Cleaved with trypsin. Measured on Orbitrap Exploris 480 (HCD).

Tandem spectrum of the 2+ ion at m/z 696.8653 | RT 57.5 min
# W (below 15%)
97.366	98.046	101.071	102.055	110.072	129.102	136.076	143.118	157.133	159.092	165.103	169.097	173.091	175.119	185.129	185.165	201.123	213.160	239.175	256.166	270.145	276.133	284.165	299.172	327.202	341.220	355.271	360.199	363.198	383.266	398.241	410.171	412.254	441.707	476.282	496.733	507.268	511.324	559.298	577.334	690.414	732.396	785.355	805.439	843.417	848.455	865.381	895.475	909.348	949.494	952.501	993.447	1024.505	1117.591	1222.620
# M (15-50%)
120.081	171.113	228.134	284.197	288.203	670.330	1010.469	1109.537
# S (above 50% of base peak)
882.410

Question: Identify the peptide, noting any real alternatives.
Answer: VAIVQPDYFANR, probability 0.99

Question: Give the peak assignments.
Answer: y1 +R (175.12); y3 +AN (360.20); y4 +F (507.27); y5 +Y (670.33); y6 +D (785.36); y7 +P (882.41); y7++ (441.71); y8 +Q (1010.47); y9 +V (1109.54); y10 +I (1222.62); b2 +VA (171.11); b3 +I (284.20); b4 +V (383.27); b5 +Q (511.32); y7-NH3 (865.38); y8-NH3 (993.45); y8-H2O++ (496.73); a2 (143.12); a4 (355.27); internal AI-CO (157.13); internal AI (185.13); internal IV-CO (185.17); internal IV (213.16); internal VQ (228.13); internal IVQ (341.22); internal AIVQ (412.25); immonium Q (101.07); immonium F (120.08); immonium Y (136.08)